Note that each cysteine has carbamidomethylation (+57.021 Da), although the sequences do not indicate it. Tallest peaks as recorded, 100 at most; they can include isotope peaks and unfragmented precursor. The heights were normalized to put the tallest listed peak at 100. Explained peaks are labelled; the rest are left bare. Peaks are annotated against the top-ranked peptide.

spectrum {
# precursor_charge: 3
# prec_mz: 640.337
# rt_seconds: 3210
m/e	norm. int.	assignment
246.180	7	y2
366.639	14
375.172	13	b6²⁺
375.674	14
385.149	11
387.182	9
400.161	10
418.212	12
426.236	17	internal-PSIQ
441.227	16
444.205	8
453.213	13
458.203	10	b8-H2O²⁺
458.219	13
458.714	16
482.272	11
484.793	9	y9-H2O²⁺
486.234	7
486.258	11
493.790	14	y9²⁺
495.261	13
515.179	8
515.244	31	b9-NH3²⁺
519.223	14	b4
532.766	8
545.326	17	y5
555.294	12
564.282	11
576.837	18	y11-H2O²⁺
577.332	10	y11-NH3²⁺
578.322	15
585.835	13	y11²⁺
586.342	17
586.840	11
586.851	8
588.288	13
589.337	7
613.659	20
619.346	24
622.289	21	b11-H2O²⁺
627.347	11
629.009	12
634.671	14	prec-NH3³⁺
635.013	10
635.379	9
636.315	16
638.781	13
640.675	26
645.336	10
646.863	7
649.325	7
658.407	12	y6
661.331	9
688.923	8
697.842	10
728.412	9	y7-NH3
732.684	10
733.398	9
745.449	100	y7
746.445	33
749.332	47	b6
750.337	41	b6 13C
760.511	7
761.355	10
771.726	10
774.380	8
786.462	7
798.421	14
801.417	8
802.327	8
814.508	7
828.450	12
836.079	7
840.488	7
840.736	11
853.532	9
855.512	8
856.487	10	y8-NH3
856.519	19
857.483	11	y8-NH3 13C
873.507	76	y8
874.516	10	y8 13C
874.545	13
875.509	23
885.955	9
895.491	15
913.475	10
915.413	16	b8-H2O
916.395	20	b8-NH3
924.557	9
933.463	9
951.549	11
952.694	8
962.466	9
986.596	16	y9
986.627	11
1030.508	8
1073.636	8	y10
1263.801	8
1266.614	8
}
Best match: M[+15.9949]NKEVMPSIQSLDALVK - tentative; else MNKEVM[+15.9949]PSIQSLDALVK - tentative
The fragments leave the site open.
Precursor neutral mass: 1917.989 Da

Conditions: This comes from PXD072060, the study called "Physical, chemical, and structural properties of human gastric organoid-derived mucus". Species listed for the study: Homo sapiens and Sus scrofa domesticus. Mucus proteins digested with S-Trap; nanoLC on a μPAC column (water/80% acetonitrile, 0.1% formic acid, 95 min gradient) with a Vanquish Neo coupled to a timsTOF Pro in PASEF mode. The proteins were cleaved with trypsin. The instrument was Bruker Daltonics timsTOF series.